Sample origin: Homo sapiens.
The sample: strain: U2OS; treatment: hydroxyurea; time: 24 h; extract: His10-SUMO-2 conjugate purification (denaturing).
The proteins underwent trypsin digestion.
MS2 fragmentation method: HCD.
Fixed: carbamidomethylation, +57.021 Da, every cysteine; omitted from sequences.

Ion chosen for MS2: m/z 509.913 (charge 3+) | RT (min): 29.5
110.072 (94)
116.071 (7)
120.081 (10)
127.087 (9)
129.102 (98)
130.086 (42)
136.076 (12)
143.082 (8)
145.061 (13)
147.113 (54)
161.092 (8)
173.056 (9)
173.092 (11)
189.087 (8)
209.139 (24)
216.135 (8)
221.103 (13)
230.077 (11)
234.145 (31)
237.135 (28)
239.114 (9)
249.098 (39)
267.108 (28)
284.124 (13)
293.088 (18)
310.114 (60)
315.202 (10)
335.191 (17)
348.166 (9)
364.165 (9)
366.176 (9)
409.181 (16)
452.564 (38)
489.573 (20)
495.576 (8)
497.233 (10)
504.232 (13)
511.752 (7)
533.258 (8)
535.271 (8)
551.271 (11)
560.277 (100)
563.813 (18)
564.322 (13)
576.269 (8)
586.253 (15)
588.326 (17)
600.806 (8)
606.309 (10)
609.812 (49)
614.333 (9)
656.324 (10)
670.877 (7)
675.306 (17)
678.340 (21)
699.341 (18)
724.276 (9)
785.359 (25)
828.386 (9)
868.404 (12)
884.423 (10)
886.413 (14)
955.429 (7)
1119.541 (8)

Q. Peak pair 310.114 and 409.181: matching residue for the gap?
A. Measured gap 99.067 versus residue mass 99.068: a match to valine (V).

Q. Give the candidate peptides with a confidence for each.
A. (+43.01)-EHVPREMAAETSK
Posterior probability: 99%

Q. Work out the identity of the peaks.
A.
mz,ion
110.072,imm(H)
129.102,y1-H2O
130.086,y1-NH3
143.082,int. AA
145.061,a1
147.113,y1
161.092,int. TS-CO
173.056,b1
189.087,int. TS
209.139,int. HV-CO
216.135,y2-H2O
234.145,y2
237.135,int. HV
310.114,b2
335.191,y3
409.181,b3
452.564,y12 3+
497.233,b8 2+
504.232,precursor-NH3 3+
511.752,y9 2+
535.271,y5
551.271,y10-H2O 2+
560.277,y10 2+
600.806,y11-H2O 2+
606.309,y6
609.812,y11 2+
678.340,y12 2+
1119.541,y10